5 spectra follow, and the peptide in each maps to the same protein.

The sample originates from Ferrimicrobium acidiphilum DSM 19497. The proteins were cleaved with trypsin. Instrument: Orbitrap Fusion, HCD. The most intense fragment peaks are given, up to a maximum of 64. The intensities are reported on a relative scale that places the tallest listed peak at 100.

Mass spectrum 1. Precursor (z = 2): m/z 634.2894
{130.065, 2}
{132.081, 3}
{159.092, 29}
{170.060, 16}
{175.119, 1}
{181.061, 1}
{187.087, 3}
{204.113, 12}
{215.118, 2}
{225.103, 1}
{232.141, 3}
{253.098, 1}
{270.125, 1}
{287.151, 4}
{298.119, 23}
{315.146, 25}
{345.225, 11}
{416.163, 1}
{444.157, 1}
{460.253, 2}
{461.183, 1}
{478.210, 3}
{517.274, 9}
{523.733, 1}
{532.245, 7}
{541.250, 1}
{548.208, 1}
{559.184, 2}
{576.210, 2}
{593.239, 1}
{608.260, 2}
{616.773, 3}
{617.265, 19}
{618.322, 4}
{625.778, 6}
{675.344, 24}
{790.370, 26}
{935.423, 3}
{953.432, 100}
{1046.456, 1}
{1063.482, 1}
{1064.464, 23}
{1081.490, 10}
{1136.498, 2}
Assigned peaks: 175.119 -> y1; 232.141 -> y2; 345.225 -> y3; 460.253 -> y4; 517.274 -> y5; 618.322 -> y6; 675.344 -> y7; 790.370 -> y8; 953.432 -> y9; 1081.490 -> y10; 541.250 -> y10^2; 315.146 -> b2; 478.210 -> b3; 593.239 -> b4; 935.423 -> y9-H2O; 1063.482 -> y10-H2O; 1064.464 -> y10-NH3; 532.245 -> y10-H2O^2; 298.119 -> b2-NH3; 461.183 -> b3-NH3; 576.210 -> b4-NH3; 287.151 -> a2; 625.778 -> prec-NH3^2; 159.092 -> immonium W
What it could be:
- WQYDGTGDLGR - almost certain

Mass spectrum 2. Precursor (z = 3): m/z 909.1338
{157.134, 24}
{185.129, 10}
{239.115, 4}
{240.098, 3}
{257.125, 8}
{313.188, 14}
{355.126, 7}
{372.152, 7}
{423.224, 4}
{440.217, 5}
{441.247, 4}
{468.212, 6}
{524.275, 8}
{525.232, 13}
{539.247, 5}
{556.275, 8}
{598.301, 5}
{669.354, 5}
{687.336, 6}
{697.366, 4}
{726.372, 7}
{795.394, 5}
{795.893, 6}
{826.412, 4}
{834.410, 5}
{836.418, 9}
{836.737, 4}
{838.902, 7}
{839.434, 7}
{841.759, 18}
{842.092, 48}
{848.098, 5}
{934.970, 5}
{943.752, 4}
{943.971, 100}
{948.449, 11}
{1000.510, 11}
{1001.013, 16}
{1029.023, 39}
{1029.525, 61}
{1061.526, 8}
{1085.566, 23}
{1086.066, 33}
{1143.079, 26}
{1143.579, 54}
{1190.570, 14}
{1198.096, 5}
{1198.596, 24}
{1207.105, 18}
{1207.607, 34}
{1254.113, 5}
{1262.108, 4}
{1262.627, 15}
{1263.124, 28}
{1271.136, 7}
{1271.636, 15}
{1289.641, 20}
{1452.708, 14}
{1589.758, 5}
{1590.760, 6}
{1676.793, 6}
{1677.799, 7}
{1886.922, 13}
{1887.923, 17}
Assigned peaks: 423.224 -> y3; 524.275 -> y4; 687.336 -> y5; 834.410 -> y6; 948.449 -> y7; 1061.526 -> y8; 1190.570 -> y9; 1289.641 -> y10; 1452.708 -> y11; 1589.758 -> y12; 795.394 -> y12^2; 1676.793 -> y13; 838.902 -> y13^2; 1886.922 -> y15; 943.971 -> y15^2; 1000.510 -> y16^2; 1029.023 -> y17^2; 1085.566 -> y18^2; 1143.079 -> y19^2; 1207.105 -> y20^2; 1271.136 -> y21^2; 185.129 -> b2; 313.188 -> b3; 441.247 -> b4; 556.275 -> b5; 669.354 -> b6; 726.372 -> b7; 1271.636 -> y10-H2O; 934.970 -> y15-H2O^2; 1198.096 -> y20-H2O^2; 1198.596 -> y20-NH3^2; 1262.627 -> y21-NH3^2; 539.247 -> b5-NH3; 1143.579 -> b20-NH3^2; 157.134 -> a2; 257.125 -> int QQ; 372.152 -> int QQD; 598.301 -> int PISHY; 697.366 -> int PISHYV; 795.893 -> y12^2 isotope; 1001.013 -> y16^2 isotope; 1029.525 -> y17^2 isotope; 1086.066 -> y18^2 isotope; 1207.607 -> y20^2 isotope; 1263.124 -> y21-NH3^2 isotope; 1590.760 -> y12 isotope; 1677.799 -> y13 isotope; 1887.923 -> y15 isotope
What it could be:
- AIQQDLGIPISHYVELNFYTFEK - almost certain

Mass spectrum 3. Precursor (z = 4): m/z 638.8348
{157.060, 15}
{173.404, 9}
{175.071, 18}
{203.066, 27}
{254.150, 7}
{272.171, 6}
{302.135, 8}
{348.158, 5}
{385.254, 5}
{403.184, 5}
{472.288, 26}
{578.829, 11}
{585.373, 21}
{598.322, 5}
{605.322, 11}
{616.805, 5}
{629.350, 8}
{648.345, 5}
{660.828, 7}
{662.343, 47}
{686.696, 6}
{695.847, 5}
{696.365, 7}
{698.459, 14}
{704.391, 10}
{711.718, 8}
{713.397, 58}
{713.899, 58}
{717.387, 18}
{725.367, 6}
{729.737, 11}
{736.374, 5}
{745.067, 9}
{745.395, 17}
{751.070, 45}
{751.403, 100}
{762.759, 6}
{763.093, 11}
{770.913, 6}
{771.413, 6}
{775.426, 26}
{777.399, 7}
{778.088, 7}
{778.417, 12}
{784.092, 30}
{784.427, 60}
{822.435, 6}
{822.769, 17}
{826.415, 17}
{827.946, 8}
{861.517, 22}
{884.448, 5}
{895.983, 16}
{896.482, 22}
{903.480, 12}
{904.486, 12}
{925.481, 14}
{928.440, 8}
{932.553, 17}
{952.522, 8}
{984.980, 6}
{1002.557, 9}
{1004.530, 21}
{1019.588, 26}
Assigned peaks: 272.171 -> y2; 385.254 -> y3; 472.288 -> y4; 585.373 -> y5; 698.459 -> y6; 861.517 -> y7; 932.553 -> y8; 1019.588 -> y9; 578.829 -> y10^2; 629.350 -> y11^2; 713.397 -> y13^2; 770.913 -> y14^2; 895.983 -> y16^2; 952.522 -> y17^2; 717.387 -> y19^3; 751.070 -> y20^3; 784.092 -> y21^3; 822.435 -> y22^3; 203.066 -> b2; 302.135 -> b3; 403.184 -> b4; 1002.557 -> y9-NH3; 704.391 -> y13-H2O^2; 175.071 -> a2; 348.158 -> int VTM(ox); 713.899 -> y13^2 isotope; 751.403 -> y20^3 isotope; 771.413 -> y14^2 isotope; 784.427 -> y21^3 isotope; 822.769 -> y22^3 isotope; 896.482 -> y16^2 isotope
What it could be:
- SDVTM(ox)VLHLDPATHSAYLLSLPR - almost certain

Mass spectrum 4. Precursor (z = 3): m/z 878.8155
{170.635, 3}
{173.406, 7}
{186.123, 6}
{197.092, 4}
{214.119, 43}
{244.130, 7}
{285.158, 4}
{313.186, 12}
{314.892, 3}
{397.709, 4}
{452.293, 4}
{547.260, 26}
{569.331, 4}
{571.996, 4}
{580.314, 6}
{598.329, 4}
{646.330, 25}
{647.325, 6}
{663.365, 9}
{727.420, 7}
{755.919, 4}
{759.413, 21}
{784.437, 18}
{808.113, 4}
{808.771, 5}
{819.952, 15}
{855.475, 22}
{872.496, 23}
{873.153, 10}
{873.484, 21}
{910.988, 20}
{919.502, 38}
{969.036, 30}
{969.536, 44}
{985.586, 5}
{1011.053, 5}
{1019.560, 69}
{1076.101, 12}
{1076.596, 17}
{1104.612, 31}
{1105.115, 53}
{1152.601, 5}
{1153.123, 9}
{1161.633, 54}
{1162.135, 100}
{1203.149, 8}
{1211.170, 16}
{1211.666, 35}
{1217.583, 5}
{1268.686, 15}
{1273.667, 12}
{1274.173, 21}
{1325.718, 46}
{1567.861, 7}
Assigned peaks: 547.260 -> y5; 646.330 -> y6; 759.413 -> y7; 872.496 -> y8; 985.586 -> y9; 1325.718 -> y12; 663.365 -> y12^2; 755.919 -> y14^2; 1567.861 -> y15; 784.437 -> y15^2; 819.952 -> y16^2; 855.475 -> y17^2; 919.502 -> y18^2; 969.036 -> y19^2; 1019.560 -> y20^2; 1076.101 -> y21^2; 1104.612 -> y22^2; 1161.633 -> y23^2; 1211.170 -> y24^2; 214.119 -> b2; 313.186 -> b3; 910.988 -> y18-NH3^2; 1011.053 -> y20-NH3^2; 1153.123 -> y23-NH3^2; 197.092 -> b2-NH3; 580.314 -> b6-NH3; 186.123 -> a2; 285.158 -> int NGL; 969.536 -> y19^2 isotope; 1076.596 -> y21^2 isotope; 1105.115 -> y22^2 isotope; 1162.135 -> y23^2 isotope; 1211.666 -> y24^2 isotope
What it could be:
- VNVNGLTVQAAGGKPENILLVGNNSR - almost certain

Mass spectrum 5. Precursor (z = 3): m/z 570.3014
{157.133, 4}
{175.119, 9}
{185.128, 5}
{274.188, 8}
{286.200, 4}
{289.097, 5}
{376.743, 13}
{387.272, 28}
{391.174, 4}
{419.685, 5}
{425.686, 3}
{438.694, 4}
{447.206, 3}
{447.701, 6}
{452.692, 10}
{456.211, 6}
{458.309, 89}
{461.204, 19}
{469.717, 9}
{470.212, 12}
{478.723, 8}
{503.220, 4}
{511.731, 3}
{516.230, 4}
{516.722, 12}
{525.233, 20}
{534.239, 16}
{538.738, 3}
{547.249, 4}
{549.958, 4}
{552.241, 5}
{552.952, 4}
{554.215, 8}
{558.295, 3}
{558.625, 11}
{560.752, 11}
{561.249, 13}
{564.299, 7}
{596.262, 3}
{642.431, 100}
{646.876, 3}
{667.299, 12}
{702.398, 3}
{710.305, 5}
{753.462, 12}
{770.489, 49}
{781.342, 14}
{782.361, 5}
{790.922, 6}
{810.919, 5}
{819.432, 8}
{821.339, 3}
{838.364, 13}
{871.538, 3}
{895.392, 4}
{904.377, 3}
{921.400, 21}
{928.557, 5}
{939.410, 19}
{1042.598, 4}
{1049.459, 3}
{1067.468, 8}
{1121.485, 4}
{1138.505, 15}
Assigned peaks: 175.119 -> y1; 274.188 -> y2; 387.272 -> y3; 458.309 -> y4; 286.200 -> y5^2; 642.431 -> y6; 770.489 -> y7; 871.538 -> y8; 928.557 -> y9; 1042.598 -> y10; 646.876 -> y12^2; 790.922 -> y14^2; 819.432 -> y15^2; 289.097 -> b3; 554.215 -> b5; 667.299 -> b6; 781.342 -> b7; 391.174 -> b7^2; 838.364 -> b8; 419.685 -> b8^2; 939.410 -> b9; 470.212 -> b9^2; 1067.468 -> b10; 534.239 -> b10^2; 1138.505 -> b11; 753.462 -> y7-NH3; 702.398 -> y13-NH3^2; 810.919 -> y15-NH3^2; 821.339 -> b8-NH3; 921.400 -> b9-H2O; 461.204 -> b9-H2O^2; 1049.459 -> b10-H2O; 525.233 -> b10-H2O^2; 1121.485 -> b11-NH3; 560.752 -> b11-H2O^2; 561.249 -> b11-NH3^2; 564.299 -> prec-H2O^3; 157.133 -> int AL-CO; 185.128 -> int AL
What it could be:
- AGC(cam)QHLNGTQALALVR - almost certain

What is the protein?
Putative transcriptional regulator YvhJ (yvhJ, A0A0D8FXJ1).

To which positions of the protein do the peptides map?
VNVNGLTVQAAGGKPENILLVGNNSR (53-78), SDVTMVLHLDPATHSAYLLSLPR (106-128), AIQQDLGIPISHYVELNFYTFEK (168-190), AGCQHLNGTQALALVR (218-233), WQYDGTGDLGR (247-257).

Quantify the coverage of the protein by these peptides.
Coverage = 99/530 residues = 19%.